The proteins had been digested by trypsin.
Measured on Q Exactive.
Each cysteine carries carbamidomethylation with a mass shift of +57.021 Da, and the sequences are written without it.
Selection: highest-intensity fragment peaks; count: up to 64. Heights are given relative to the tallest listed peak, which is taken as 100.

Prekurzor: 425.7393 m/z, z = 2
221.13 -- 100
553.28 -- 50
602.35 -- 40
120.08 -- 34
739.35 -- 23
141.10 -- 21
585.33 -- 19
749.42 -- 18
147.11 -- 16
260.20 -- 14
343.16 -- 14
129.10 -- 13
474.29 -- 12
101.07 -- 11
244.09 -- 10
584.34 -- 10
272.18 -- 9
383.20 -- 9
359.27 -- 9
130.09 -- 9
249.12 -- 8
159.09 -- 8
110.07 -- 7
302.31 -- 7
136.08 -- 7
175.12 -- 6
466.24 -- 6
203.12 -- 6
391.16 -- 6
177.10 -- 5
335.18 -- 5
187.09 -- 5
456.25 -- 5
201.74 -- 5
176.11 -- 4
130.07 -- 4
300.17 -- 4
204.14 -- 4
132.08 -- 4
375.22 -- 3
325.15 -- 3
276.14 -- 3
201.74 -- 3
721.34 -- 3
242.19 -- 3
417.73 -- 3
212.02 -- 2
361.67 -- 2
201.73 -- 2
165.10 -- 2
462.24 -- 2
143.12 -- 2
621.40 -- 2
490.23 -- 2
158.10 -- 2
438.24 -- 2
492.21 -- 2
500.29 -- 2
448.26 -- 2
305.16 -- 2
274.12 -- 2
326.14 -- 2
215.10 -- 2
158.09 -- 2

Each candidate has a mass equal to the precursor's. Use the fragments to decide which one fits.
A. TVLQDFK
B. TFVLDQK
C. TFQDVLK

C.

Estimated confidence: 99%
Ions assigned:
101.07 immonium Q
120.08 immonium F
129.10 y(1)-H2O
130.09 y(1)-NH3
147.11 y(1)
215.10 internal DV
221.13 a(2)
242.19 y(2)-H2O
244.09 internal QD
249.12 b(2)
260.20 y(2)
276.14 internal FQ
343.16 internal QDV
359.27 y(3)
375.22 y(6)²⁺
391.16 internal FQD
456.25 internal QDVL
474.29 y(4)
490.23 internal FQDV
492.21 b(4)
584.34 y(5)-H2O
585.33 y(5)-NH3
602.35 y(5)
749.42 y(6)